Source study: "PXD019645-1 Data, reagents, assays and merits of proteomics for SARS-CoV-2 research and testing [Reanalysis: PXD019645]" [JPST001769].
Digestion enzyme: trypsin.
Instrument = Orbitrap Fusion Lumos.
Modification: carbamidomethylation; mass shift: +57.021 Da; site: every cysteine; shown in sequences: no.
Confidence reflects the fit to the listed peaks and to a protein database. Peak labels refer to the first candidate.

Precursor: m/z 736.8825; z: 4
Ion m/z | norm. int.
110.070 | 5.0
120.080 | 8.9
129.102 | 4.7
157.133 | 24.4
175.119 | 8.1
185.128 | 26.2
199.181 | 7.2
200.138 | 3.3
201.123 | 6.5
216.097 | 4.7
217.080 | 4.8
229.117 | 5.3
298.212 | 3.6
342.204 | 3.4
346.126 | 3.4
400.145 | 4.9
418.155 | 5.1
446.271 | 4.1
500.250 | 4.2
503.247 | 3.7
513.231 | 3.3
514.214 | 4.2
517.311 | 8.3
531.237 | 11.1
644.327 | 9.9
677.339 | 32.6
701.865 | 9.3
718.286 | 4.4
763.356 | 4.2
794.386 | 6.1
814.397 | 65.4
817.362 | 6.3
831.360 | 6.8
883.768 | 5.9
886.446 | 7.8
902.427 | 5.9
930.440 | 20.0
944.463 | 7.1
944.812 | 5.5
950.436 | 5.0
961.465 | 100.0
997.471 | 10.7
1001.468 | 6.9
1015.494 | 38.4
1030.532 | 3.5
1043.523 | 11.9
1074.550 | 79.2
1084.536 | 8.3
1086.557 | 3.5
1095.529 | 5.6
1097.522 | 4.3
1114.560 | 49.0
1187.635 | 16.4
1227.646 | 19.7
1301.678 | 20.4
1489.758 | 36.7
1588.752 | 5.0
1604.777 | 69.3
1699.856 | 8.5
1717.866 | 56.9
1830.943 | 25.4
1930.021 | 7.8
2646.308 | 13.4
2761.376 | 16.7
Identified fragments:
- 175.12: y1
- 446.27: y4
- 517.31: y5
- 677.34: y6
- 814.40: y7
- 961.47: y8
- 1074.55: y9
- 1187.64: y10
- 1301.68: y11
- 701.87: y12++
- 1489.76: y13
- 1604.78: y14
- 1717.87: y15
- 1830.94: y16
- 1930.02: y17
- 185.13: b2
- 298.21: b3
- 886.45: b8
- 1015.49: b9
- 1114.56: b10
- 1227.65: b11
- 794.39: y14-NH3++
- 1699.86: y15-H2O
- 157.13: a2
- 201.12: internal LS
- 216.10: internal TN
- 217.08: internal SE
- 229.12: internal EV
- 342.20: internal EVI
- 346.13: internal SEE
- 418.16: internal DSTN
- 110.07: imm(H)
- 120.08: imm(F)
Sequence: LALSEEDKEVIIDSTNIIFHCAATVR (high, 99%)
Modifications: only the fixed ones; Calculated mass: 2943.5012 Da; Precursor mass error: -0.1 ppm; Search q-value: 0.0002; Order not shown by the fragments: L1-A2, S4-K8, A23-V25